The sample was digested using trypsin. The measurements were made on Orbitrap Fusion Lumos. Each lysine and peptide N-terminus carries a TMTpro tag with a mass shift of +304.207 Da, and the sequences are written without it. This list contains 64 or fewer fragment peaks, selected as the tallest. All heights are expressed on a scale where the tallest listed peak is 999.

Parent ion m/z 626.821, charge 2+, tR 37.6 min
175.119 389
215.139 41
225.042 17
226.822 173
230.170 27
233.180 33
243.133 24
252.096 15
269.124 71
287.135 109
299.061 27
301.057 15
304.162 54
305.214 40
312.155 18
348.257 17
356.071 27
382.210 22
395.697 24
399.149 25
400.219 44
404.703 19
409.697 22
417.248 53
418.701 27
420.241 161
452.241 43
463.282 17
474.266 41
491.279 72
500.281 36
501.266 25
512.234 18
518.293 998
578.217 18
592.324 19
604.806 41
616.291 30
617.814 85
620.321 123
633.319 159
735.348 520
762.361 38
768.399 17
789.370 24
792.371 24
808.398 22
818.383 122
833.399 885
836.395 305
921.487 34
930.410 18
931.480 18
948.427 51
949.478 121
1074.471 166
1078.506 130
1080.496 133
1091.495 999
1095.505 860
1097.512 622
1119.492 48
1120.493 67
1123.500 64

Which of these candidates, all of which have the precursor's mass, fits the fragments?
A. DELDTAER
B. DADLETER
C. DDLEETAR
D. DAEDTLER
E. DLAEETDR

D. The b and y ion matches total 6 for A, 8 for B, 4 for C, 13 for D and 4 for E.

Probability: 99%
What each peak is:
- 175.119: y1
- 304.162: y2
- 417.248: y3
- 518.293: y4
- 633.319: y5
- 762.361: y6
- 833.399: y7
- 420.241: b1
- 491.279: b2
- 620.321: b3
- 735.348: b4
- 836.395: b5
- 949.478: b6
- 287.135: y2-NH3
- 400.219: y3-NH3
- 500.281: y4-H2O
- 501.266: y4-NH3
- 616.291: y5-NH3
- 818.383: b5-H2O
- 463.282: a2
- 592.324: a3
- 808.398: a5
- 921.487: a6
- 617.814: precursor-H2O++
- 215.139: internal-TL
- 243.133: internal-LE
- 305.214: cleaved tag